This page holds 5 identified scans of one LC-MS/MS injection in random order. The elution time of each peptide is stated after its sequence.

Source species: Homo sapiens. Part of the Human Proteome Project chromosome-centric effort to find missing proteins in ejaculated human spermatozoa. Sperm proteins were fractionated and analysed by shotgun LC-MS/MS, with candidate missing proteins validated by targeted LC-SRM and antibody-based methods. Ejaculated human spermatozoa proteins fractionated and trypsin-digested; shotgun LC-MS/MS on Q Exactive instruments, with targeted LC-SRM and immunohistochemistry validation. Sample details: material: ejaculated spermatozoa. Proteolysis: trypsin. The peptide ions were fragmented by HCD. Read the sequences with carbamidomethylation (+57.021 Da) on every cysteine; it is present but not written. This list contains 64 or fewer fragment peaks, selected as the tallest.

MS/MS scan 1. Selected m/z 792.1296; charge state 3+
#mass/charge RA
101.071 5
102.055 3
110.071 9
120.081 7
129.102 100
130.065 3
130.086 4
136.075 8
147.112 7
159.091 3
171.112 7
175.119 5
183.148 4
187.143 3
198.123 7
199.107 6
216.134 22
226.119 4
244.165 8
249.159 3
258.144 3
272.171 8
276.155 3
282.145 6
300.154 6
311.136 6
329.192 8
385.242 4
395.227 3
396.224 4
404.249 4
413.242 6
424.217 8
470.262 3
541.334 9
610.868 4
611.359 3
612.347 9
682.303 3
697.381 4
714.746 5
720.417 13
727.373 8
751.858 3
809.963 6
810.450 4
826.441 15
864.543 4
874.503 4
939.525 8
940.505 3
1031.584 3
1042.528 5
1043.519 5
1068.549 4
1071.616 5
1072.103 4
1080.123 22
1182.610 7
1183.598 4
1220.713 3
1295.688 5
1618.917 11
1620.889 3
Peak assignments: {"y1": 147.112, "y2": 276.155, "y3": 404.249, "y5": 612.347, "y6": 727.373, "y7": 826.441, "y8": 939.525, "y8 2+": 470.262, "y9": 1068.549, "y10": 1182.610, "y11": 1295.688, "y14": 1618.917, "y14 2+": 809.963, "y18 2+": 1031.584, "y19 2+": 1080.123, "y19 3+": 720.417, "b2": 216.134, "b5 2+": 258.144, "y1-H2O": 129.102, "y1-NH3": 130.086, "y19-NH3 2+": 1071.616, "b2-H2O": 198.123, "b2-NH3": 199.107, "b4-H2O": 396.224, "internal PTT-H2O": 282.145, "internal PTT": 300.154, "internal PTTL": 413.242, "internal PTTLK": 541.334, "immonium E": 102.055, "immonium H": 110.071}
Matches:
  SKPTTLKPIILNEIVDAHKEK 0.99
RT (min): 54.2

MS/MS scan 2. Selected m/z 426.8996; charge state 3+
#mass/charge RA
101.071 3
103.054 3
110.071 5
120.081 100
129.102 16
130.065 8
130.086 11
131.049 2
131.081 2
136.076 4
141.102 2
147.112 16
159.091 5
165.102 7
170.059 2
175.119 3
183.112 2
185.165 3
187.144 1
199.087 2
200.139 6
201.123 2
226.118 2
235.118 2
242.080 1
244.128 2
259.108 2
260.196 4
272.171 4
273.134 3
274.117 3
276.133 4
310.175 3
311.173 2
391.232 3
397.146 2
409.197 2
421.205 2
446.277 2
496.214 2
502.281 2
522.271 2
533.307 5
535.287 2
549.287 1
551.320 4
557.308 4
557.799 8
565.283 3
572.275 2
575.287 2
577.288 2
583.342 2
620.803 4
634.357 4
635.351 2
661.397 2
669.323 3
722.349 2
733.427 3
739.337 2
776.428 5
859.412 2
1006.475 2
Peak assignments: {"y1": 147.112, "y2": 260.196, "y3": 446.277, "y4": 533.307, "y5": 661.397, "y6": 776.428, "y8 2+": 502.281, "b2": 276.133, "y1-H2O": 129.102, "y1-NH3": 130.086, "y9-H2O 2+": 557.308, "b2-NH3": 259.108, "internal DK": 244.128, "internal SW": 274.117, "immonium Q": 101.071, "immonium F": 120.081, "immonium W": 159.091}
Matches:
  FQNIDKSWIK 0.99
RT (min): 43.3

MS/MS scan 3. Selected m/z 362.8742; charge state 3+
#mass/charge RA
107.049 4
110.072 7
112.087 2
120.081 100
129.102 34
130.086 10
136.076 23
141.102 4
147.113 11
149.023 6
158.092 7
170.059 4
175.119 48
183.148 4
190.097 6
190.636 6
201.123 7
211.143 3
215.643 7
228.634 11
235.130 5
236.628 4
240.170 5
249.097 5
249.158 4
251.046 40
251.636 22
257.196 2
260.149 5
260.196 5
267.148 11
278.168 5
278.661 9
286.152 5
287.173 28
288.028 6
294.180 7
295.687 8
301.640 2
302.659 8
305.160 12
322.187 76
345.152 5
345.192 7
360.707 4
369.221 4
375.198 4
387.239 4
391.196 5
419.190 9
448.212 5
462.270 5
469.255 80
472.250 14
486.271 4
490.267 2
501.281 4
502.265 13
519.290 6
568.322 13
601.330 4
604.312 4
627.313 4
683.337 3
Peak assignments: {"y1": 175.119, "y2": 322.187, "y3": 469.255, "y3 2+": 235.130, "y4": 568.322, "b2": 257.196, "b2 2+": 129.102, "b4": 519.290, "b4 2+": 260.149, "y1-NH3": 158.092, "y2-NH3": 305.160, "b2-NH3": 240.170, "b3-NH3": 387.239, "b4-H2O": 501.281, "b4-NH3": 502.265, "b4-NH3 2+": 251.636, "b5-NH3": 601.330, "internal KFD": 391.196, "internal KFDV": 490.267, "immonium R-NH3": 112.087, "immonium F": 120.081}
Matches:
  KKFDVFFR 0.98
RT (min): 41.3

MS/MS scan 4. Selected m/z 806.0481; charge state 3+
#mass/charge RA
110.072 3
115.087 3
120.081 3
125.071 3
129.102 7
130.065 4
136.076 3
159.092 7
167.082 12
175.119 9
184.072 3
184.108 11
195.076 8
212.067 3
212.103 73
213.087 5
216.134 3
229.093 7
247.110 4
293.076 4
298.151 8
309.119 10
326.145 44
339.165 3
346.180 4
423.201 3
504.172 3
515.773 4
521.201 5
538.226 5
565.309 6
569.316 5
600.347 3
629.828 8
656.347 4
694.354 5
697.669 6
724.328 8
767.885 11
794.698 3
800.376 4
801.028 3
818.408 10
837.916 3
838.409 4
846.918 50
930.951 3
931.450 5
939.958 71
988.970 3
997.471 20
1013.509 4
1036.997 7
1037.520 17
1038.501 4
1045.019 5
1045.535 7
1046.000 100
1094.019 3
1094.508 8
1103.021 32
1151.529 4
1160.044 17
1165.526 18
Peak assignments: {"y1": 175.119, "y10 2+": 515.773, "y11 2+": 565.309, "y12 2+": 629.828, "y13 2+": 694.354, "y14 2+": 767.885, "y15 2+": 818.408, "y16 2+": 846.918, "y17 2+": 939.958, "y18 2+": 997.471, "y19 2+": 1046.000, "y19 3+": 697.669, "y20 2+": 1103.021, "y21 2+": 1160.044, "b2": 212.103, "b3": 326.145, "b4": 423.201, "b5": 538.226, "y5-NH3": 569.316, "y6-NH3": 656.347, "y10-NH3": 1013.509, "y16-H2O 2+": 837.916, "y16-NH3 2+": 838.409, "y17-H2O 2+": 930.951, "y17-NH3 2+": 931.450, "y19-H2O 2+": 1036.997, "y20-H2O 2+": 1094.019, "y20-NH3 2+": 1094.508, "y21-NH3 2+": 1151.529, "b2-NH3": 195.076, "b3-NH3": 309.119, "b5-NH3": 521.201, "a2": 184.108, "a3": 298.151, "prec-NH3 3+": 800.376, "internal PD": 213.087, "internal NN": 229.093, "immonium F": 120.081, "immonium W": 159.092}
Matches:
  PNNPDWGTFEEVSGNVSPGTRR 0.99
RT (min): 56.8

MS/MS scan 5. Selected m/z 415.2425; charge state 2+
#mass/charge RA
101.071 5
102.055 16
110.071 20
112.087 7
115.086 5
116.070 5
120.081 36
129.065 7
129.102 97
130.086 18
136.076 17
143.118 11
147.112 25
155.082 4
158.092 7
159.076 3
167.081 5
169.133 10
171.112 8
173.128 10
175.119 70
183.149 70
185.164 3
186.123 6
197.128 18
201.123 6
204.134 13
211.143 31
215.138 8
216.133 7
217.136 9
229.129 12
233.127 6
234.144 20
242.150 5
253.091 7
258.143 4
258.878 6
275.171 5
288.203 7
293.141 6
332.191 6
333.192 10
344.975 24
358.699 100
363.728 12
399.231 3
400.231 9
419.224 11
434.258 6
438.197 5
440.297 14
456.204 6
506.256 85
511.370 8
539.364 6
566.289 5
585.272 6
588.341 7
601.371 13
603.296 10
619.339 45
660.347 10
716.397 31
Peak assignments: {"y1": 147.112, "y2": 204.134, "y3": 275.171, "y4": 332.191, "y5": 419.224, "y6": 506.256, "y7": 619.339, "y8": 716.397, "y8 2+": 358.699, "b2": 211.143, "y1-H2O": 129.102, "y1-NH3": 130.086, "y2-H2O": 186.123, "y3-NH3": 258.143, "a2": 183.149, "internal GA-CO": 101.071, "internal GA": 129.065, "internal IS-CO": 173.128, "internal IS": 201.123}
Matches:
  LPISSGAGK 0.99
RT (min): 15.8